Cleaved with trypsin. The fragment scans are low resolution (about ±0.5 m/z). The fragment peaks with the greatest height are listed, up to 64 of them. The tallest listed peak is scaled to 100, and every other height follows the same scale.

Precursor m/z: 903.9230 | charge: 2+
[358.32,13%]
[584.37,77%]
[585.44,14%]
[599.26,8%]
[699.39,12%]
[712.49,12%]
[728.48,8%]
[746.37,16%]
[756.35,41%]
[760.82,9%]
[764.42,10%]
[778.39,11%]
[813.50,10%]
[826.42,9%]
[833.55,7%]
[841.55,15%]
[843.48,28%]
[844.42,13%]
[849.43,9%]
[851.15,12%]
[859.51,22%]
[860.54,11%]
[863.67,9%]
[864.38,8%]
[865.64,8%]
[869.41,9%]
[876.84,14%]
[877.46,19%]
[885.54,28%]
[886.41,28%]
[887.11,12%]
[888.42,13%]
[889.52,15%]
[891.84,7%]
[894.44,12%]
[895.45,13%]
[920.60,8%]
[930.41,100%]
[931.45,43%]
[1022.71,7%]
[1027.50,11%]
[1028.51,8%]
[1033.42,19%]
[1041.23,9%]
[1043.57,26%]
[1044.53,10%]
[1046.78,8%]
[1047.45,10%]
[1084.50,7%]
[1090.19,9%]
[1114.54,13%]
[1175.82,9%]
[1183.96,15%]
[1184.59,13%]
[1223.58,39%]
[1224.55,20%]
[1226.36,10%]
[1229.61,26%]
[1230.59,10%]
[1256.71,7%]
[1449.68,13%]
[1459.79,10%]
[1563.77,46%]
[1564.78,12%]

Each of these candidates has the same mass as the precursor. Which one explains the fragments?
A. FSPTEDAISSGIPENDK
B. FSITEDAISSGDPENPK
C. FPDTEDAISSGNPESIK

B. Per candidate, the matched b and y ions number 1 for A, 15 for B and 1 for C.

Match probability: 0.99
Peak annotations:
y9 930.41
y5 584.37
b15 1563.77
y9 isotope 931.45
y7 756.35
b12 1223.58
y8 843.48
y10 1043.57
y12 1229.61
b8-H2O 859.51
b12 isotope 1224.55
b8 877.46
b7-H2O 746.37
y5 isotope 585.44
y3 358.32
y11 1114.54
b14 1449.68
y8 isotope 844.42
b15 isotope 1564.78
y6 699.39
b8-H2O isotope 860.54
y10 isotope 1044.53
b7 764.42
y12 isotope 1230.59
y14 1459.79
a8 849.43
y8-NH3 826.42